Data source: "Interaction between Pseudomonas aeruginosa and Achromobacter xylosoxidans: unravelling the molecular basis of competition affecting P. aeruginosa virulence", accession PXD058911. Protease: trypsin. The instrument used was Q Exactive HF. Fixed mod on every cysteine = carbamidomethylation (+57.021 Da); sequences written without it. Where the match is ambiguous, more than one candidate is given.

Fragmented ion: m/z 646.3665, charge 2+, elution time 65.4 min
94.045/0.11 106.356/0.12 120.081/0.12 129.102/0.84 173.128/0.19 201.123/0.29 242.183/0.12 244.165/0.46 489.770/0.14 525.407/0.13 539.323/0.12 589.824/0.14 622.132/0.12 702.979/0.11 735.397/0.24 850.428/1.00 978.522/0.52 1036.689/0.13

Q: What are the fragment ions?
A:
244.165: y2
735.397: y7
850.428: y8
978.522: y9
489.770: y9²⁺
589.824: y11²⁺
201.123: b2
129.102: y1-H2O
539.323: b5-H2O
173.128: a2
242.183: internal IK
120.081: immonium F

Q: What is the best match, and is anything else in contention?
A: LSIKDFLSGSPK
Match probability: 99%